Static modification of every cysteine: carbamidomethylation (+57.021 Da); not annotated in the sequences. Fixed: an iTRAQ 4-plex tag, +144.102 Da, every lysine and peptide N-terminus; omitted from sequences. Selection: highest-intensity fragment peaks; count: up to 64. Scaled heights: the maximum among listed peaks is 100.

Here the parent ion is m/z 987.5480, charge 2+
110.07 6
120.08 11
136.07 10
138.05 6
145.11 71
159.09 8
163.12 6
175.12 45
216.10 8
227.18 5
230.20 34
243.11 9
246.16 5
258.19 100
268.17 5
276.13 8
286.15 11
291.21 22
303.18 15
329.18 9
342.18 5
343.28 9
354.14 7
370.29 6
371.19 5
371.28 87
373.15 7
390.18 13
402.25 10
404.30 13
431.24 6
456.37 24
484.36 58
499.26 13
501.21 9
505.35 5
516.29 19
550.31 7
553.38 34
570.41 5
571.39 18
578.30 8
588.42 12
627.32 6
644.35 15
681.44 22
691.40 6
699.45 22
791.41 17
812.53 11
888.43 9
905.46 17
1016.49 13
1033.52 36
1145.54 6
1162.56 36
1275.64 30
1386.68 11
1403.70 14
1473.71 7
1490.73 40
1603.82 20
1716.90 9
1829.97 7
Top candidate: LLLSQLEQNFQNVQR
Match confidence: 99%
PTMs: only the fixed ones | Calculated mass: 1973.0816 Da | Error: -0.1 ppm | Explained intensity: 85% | Bonds covered: 14 of 14 | Taxon: Mus musculus
Ions assigned: 175.12 (y1), 303.18 (y2), 402.25 (y3), 516.29 (y4), 644.35 (y5), 791.41 (y6), 905.46 (y7), 1033.52 (y8), 1162.56 (y9), 1275.64 (y10), 1403.70 (y11), 1490.73 (y12), 1603.82 (y13), 1716.90 (y14), 258.19 (b1), 371.28 (b2), 484.36 (b3), 571.39 (b4), 699.45 (b5), 812.53 (b6), 286.15 (y2-NH3), 499.26 (y4-NH3), 627.32 (y5-NH3), 888.43 (y7-NH3), 1016.49 (y8-NH3), 1145.54 (y9-NH3), 1386.68 (y11-NH3), 1473.71 (y12-NH3), 553.38 (b4-H2O), 681.44 (b5-H2O), 230.20 (a1), 343.28 (a2), 456.37 (a3), 216.10 (SQ internal), 227.18 (LL internal), 243.11 (QN internal), 276.13 (FQ internal), 329.18 (LSQ internal), 342.18 (QNV internal), 371.19 (QLE internal), 390.18 (QNF internal), 120.08 (immonium F), 145.11 (whole tag)

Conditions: Taxonomy: Mus musculus. Sample details: material: sperm; itraq mix: Cmtm4 knockout and wild type. enzyme=trypsin. MS instrument: Q Exactive.